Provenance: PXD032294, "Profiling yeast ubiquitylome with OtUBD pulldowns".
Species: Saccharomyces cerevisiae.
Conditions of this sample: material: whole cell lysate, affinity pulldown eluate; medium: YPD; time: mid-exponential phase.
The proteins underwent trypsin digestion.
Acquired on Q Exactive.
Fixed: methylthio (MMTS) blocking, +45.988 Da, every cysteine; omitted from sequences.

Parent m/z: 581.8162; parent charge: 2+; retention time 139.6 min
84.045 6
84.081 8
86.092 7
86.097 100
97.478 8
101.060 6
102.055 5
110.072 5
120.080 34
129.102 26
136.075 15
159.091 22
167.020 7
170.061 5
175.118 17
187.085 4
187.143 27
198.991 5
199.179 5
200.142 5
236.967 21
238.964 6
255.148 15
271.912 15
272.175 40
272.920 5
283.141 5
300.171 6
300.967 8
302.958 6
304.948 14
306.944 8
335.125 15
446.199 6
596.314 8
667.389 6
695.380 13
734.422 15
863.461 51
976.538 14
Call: WIEAFEVIR
How sure: 99%
Modifications: none | Error: -0.3 ppm | Intensity explained: 52% | Backbone bonds with an ion: 4 of 8 | From protein: Importin subunit beta-5 (KAP114, P53067) | Observed mass: 1161.618 Da | Stretches of unproven order: A4-I8
Peak assignments: 86.097 [imm L/I], 863.461 [y7], 272.175 [a2], 120.080 [imm F], 159.091 [imm W], 175.118 [y1], 734.422 [y6], 976.538 [y8], 300.171 [b2], 84.045 [imm E-H2O], 102.055 [imm E]